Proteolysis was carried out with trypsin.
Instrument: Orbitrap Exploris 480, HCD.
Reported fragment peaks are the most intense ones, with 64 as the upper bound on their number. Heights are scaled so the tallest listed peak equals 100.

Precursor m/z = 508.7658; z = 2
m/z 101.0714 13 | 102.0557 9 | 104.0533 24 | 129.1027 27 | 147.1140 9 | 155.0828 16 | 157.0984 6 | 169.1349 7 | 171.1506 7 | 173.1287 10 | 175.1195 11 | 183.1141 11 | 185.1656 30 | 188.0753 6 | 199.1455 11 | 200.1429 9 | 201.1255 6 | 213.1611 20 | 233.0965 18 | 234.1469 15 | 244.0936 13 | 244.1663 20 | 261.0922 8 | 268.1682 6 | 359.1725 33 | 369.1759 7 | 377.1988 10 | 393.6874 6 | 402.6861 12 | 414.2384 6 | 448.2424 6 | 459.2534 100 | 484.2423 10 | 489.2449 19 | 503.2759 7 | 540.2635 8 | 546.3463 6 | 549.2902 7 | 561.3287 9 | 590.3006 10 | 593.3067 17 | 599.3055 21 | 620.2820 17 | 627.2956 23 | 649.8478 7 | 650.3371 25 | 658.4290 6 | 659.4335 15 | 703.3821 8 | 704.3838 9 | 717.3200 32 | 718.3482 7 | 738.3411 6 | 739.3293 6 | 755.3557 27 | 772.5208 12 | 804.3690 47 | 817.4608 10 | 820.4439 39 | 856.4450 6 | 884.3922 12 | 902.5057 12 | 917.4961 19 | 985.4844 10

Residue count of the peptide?
Length: 10 residues.

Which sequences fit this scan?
{"VLSPMGDAAR": "99%"}

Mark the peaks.
  804.3690 y8
  359.1725 y7++
  185.1656 a2
  104.0533 imm M
  213.1611 b2
  489.2449 y5
  620.2820 y6
  244.0936 internal-GDA
  402.6861 y8++
  175.1195 y1
  393.6874 y8-H2O++
Probably mixed in: VPGITSVESK [z=2] - y1 147.1140, y2 234.1469, y5 549.2902, y6 650.3371, y8 820.4439, y9 917.4961